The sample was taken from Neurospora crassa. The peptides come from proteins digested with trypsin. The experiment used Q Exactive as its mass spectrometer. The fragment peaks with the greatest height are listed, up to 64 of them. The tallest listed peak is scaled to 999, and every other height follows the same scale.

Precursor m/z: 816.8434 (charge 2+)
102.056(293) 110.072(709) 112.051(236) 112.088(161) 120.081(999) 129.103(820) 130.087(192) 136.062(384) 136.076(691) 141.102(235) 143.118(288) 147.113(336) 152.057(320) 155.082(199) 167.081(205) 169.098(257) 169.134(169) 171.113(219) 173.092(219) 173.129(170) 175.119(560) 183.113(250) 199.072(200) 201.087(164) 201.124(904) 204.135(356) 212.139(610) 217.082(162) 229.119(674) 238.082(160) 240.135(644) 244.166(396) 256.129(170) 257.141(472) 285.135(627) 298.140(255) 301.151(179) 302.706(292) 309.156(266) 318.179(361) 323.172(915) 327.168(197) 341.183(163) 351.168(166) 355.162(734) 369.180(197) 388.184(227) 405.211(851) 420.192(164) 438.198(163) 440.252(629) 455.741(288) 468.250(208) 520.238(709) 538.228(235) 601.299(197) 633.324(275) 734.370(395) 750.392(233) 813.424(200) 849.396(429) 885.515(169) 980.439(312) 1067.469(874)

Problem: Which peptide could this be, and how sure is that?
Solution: {"VES[+79.9663]GISMDTLDSNGK": 0.99}

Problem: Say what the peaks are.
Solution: [(201.12, "a2+"), (1067.47, "y10+"), (405.21, "y4+"), (129.10, "y1-H2O+"), (355.16, "b4-H3PO4+"), (520.24, "y5+"), (229.12, "b2+"), (849.40, "y8+"), (734.37, "y7+"), (318.18, "y3+"), (204.14, "y2+"), (147.11, "y1+"), (980.44, "y9+"), (102.06, "imm(E)"), (633.32, "y6+"), (298.14, "b3-H3PO4+"), (388.18, "y4-NH3+"), (468.25, "b5-H3PO4+"), (130.09, "y1-NH3+"), (301.15, "y3-NH3+")]

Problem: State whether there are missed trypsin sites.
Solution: None were missed.

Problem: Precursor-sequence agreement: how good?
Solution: The deviation from the calculated m/z of 816.8448 is -1.7 ppm.